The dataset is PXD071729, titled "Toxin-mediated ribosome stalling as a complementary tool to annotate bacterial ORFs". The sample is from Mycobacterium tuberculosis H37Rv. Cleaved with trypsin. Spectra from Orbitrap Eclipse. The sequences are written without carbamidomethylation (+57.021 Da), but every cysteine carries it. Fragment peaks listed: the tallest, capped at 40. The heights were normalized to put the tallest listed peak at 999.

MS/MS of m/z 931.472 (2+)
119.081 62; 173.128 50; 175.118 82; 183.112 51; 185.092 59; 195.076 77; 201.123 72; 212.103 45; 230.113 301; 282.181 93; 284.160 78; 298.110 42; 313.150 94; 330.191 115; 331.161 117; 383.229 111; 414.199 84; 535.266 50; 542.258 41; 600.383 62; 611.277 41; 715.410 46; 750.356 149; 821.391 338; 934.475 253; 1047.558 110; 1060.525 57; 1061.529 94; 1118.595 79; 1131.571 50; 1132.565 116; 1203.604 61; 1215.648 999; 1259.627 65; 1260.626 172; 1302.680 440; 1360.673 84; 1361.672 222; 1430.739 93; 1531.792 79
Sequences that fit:
- TQTTQSPALIASQSSWR (almost certain, 99%)
Backbone bonds with an ion: 12 of 16
Protein's organism: Mycobacterium tuberculosis
Precursor neutral mass: 1860.929 Da
Order taken from the database: T1-Q2, S12-Q13, S14-W16
Assigned peaks: 175.118 -> y1, 535.266 -> y4, 750.356 -> y6, 821.391 -> y7, 934.475 -> y8, 1047.558 -> y9, 1118.595 -> y10, 1215.648 -> y11, 1302.680 -> y12, 1430.739 -> y13, 1531.792 -> y14, 230.113 -> b2, 331.161 -> b3, 212.103 -> b2-H2O, 313.150 -> b3-H2O, 414.199 -> b4-H2O, 542.258 -> b5-H2O, 185.092 -> int. SP, 282.181 -> int. PAL